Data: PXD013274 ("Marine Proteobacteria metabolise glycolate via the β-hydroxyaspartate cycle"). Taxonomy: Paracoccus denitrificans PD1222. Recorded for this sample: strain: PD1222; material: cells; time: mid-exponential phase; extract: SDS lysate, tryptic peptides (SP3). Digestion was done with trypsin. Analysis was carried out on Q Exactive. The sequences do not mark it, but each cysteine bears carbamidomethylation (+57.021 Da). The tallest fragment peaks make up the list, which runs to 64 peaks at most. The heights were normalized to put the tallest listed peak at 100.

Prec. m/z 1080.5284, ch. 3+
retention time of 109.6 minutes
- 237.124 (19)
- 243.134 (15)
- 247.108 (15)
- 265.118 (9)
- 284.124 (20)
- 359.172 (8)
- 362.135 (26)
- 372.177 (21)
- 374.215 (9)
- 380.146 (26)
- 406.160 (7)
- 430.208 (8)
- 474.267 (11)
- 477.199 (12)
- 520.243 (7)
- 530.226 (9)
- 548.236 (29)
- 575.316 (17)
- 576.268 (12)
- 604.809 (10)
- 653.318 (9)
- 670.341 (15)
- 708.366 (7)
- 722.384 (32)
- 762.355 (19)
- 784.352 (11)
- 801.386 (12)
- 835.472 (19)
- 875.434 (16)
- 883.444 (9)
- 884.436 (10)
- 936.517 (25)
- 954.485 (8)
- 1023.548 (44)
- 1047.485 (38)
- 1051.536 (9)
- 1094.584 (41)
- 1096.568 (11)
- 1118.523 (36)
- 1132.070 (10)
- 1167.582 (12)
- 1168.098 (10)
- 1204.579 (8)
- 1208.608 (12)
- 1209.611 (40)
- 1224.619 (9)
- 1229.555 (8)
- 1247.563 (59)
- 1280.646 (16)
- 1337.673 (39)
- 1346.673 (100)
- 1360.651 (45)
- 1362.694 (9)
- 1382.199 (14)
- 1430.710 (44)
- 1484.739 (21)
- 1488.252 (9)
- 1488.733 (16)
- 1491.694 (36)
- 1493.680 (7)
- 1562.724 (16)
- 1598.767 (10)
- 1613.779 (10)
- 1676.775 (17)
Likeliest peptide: YTDPAPFNAARPEPVEFGADASTLFTGIER (99%)
Modified residues: none
Chemical formula: C146H215N37O47
Precursor error: +1.9 ppm
Share of listed intensity explained: 58%
Backbone bonds with an ion: 20 of 29
Protein: SufBD protein (Pden_3967, A1B939)
Species: Paracoccus denitrificans
Precursor neutral mass: 3238.563 Da
Labelled peaks: {"237.124": "a(2)", "243.134": "IE internal", "247.108": "b(2)-H2O", "265.118": "b(2)", "284.124": "DPA internal", "359.172": "PFN internal", "362.135": "b(3)-H2O", "380.146": "b(3)", "430.208": "APFN internal", "474.267": "y(4)", "477.199": "b(4)", "520.243": "a(5)", "530.226": "b(5)-H2O", "548.236": "b(5)", "575.316": "y(5)", "722.384": "y(6)", "835.472": "y(7)", "936.517": "y(8)", "1023.548": "y(9)", "1094.584": "y(10)", "1132.070": "y(21)^2", "1167.582": "y(22)^2", "1204.579": "b(11)", "1209.611": "y(11)", "1224.619": "y(23)^2", "1280.646": "y(12)", "1337.673": "y(13)", "1346.673": "y(25)^2", "1382.199": "y(26)^2", "1430.710": "y(27)^2", "1484.739": "y(14)", "1613.779": "y(15)"}